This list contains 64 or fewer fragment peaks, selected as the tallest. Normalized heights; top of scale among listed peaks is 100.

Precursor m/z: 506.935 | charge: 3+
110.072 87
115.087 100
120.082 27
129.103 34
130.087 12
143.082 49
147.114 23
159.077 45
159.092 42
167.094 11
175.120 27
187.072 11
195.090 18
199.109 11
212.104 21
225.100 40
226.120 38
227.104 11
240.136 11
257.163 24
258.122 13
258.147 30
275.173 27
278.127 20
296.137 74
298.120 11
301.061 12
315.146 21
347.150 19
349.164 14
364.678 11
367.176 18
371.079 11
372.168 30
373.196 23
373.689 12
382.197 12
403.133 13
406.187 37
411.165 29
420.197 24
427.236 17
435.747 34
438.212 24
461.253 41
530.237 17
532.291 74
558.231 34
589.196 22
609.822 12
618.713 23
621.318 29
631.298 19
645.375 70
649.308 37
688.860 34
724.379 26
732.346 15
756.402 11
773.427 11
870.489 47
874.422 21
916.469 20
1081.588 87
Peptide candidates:
- AATGHPNPQIAWQK, very strong, 99%
Calculated mass: 1517.7739 Da
Backbone bonds with an ion: 11 of 13
From protein: Leucine-rich repeats and immunoglobulin-like domains protein 1 (LRIG1, Q96JA1)
Protein positions: 621-634
Precursor neutral mass: 1517.783 Da
Order taken from the database: T3-G4, P6-N7
Ion assignments: imm. H = 110.072; a2 = 115.087; y1-H2O = 129.103; y1-NH3 = 130.087; b2 = 143.082; y1 = 147.114; internal TG = 159.077; imm. W = 159.092; internal GH-CO = 167.094; internal GH = 195.090; internal PN = 212.104; b3-H2O = 226.120; y2-H2O = 257.163; y2-NH3 = 258.147; y2 = 275.173; internal TGH-H2O = 278.127; internal TGH = 296.137; internal WQ = 315.146; internal HPN = 349.164; b8-H2O++ = 364.678; internal ATGH = 367.176; internal GHPN = 406.187; b5-H2O = 420.197; y7-NH3++ = 427.236; y7++ = 435.747; b5 = 438.212; y3 = 461.253; y4 = 532.291; y10++ = 609.822; b7-H2O = 631.298; y5 = 645.375; b7 = 649.308; y12++ = 688.860; y13++ = 724.379; y6-NH3 = 756.402; y6 = 773.427; y7 = 870.489; b9 = 874.422; y9 = 1081.588

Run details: This sample is of Homo sapiens origin. How were the ions fragmented? By HCD.